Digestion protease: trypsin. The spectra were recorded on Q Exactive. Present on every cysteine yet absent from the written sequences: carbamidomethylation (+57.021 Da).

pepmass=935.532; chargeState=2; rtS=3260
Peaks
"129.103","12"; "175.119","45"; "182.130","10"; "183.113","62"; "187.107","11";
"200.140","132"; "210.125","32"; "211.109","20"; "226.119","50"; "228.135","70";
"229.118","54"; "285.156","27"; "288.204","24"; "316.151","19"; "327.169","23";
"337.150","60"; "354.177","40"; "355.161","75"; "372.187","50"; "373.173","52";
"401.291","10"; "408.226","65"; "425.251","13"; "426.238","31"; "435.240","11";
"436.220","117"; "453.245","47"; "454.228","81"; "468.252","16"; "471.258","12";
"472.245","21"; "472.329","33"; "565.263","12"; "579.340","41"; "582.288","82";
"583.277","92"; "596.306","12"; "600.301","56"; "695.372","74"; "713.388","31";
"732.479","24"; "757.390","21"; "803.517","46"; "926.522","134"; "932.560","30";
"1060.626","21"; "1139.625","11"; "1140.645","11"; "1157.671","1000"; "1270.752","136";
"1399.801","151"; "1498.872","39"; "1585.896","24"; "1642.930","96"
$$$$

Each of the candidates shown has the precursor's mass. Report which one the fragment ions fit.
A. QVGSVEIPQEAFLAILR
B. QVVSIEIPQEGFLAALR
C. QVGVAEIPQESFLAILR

The answer is A. Matched fragment ions of the b and y series: 21 for A, 4 for B and 9 for C.

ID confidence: high
Peak annotations: y1 +R = 175.119, y2 +L = 288.204, y3 +I = 401.291, y4 +A = 472.329, y6 +FL = 732.479, y7 +A = 803.517, y8 +E = 932.560, y9 +Q = 1060.626, y10 +P = 1157.671, y10²⁺ = 579.340, y11 +I = 1270.752, y12 +E = 1399.801, y13 +V = 1498.872, y14 +S = 1585.896, y15 +G = 1642.930, b2 +QV = 228.135, b3 +G = 285.156, b4 +S = 372.187, b5 +V = 471.258, b6 +E = 600.301, b7 +I = 713.388, y10-NH3 = 1140.645, b2-H2O = 210.125, b2-NH3 = 211.109, b4-H2O = 354.177, b4-NH3 = 355.161, b5-H2O = 453.245, b5-NH3 = 454.228, b6-H2O = 582.288, b6-NH3 = 583.277, b7-H2O = 695.372, a2 = 200.140, parent-H2O²⁺ = 926.522, int. SV = 187.107, int. PQ = 226.119, int. VE = 229.118, int. SVE = 316.151, int. GSVE = 373.173